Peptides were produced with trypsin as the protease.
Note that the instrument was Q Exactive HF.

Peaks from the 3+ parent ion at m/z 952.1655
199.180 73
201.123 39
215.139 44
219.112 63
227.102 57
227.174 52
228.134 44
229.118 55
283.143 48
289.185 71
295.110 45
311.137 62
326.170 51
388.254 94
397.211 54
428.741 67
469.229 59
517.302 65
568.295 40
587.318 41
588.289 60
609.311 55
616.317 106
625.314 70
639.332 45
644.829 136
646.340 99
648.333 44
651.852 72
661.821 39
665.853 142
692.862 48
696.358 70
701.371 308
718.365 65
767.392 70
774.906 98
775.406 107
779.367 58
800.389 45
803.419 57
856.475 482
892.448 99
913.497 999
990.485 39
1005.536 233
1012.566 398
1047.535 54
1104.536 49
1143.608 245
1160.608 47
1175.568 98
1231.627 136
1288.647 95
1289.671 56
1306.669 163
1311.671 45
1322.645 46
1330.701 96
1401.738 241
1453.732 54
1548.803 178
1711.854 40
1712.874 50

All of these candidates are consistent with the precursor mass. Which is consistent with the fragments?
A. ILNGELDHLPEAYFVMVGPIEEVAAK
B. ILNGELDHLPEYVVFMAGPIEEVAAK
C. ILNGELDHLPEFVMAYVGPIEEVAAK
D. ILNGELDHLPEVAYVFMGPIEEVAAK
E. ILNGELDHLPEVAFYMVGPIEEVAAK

(E)

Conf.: 0.99
Peak identities:
- 199.180: a2+
- 201.123: y2-NH3+
- 219.112: internal-AF
- 227.102: internal-PE
- 227.174: b2+
- 228.134: internal-LN
- 229.118: internal-LD
- 283.143: internal-FY-CO
- 289.185: y3+
- 295.110: internal-YM
- 311.137: internal-FY
- 326.170: internal-PEV
- 388.254: y4+
- 397.211: internal-PEVA
- 428.741: y8++
- 469.229: internal-PIEE
- 517.302: y5+
- 568.295: internal-PIEEV
- 616.317: b11++
- 639.332: internal-PIEEVA
- 644.829: y12-H2O++
- 646.340: y6+
- 665.853: b12++
- 692.862: b13-NH3++
- 701.371: b13++
- 718.365: y13-H2O++
- 774.906: b14++
- 775.406: b14++ isotope
- 803.419: y15-H2O++
- 856.475: y8+
- 892.448: b8+
- 913.497: y9+
- 1005.536: b9+
- 1012.566: y10+
- 1143.608: y11+
- 1231.627: b11+
- 1288.647: y12-H2O+
- 1306.669: y12+
- 1330.701: b12+
- 1401.738: b13+
- 1453.732: y13+
- 1548.803: b14+
- 1711.854: b15+